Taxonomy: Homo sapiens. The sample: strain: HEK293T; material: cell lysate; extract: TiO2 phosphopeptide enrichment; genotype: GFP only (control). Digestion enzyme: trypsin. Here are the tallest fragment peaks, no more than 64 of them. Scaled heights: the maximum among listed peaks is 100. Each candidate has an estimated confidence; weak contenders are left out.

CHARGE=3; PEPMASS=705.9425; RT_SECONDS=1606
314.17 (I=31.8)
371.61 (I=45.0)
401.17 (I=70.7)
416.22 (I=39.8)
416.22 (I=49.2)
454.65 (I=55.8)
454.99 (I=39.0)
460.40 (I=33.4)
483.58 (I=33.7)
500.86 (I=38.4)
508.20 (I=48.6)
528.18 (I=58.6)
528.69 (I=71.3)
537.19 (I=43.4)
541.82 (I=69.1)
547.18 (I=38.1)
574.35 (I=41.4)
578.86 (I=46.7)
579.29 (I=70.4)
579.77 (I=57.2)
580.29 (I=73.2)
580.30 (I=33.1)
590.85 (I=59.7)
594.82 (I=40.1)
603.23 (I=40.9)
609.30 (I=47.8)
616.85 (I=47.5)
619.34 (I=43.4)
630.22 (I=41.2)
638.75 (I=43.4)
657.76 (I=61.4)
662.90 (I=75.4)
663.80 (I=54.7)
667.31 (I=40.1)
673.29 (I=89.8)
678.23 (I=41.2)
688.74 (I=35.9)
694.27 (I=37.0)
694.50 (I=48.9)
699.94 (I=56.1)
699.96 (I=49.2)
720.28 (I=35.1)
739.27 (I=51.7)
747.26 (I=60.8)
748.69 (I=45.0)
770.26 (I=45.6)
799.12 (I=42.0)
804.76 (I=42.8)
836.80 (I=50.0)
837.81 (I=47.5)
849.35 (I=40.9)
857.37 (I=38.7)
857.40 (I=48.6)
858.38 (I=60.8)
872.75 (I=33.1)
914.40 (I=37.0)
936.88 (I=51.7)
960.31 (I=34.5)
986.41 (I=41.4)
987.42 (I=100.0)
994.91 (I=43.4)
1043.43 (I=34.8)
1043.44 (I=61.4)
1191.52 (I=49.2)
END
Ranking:
* C(cam)EERS(ph)PSFGEDYYGPSR (favoured)
* C(cam)EERSPS(ph)FGEDYYGPSR (outside chance)
Assignments under the best match: 673.29 parent-H3PO4+++ | 528.69 b8-H2O++ 13C | 579.29 y5 | 1043.44 y9 | 528.18 b8-H2O++ | 699.94 parent-H2O+++ | 454.65 b7-H2O++ | 416.22 y4 | 371.61 b5++ | 537.19 b8++ | 638.75 b11-H3PO4++ | 986.41 y8 | 630.22 b10++ | 849.35 y14++ | 857.37 y7 | 720.28 b12-H3PO4++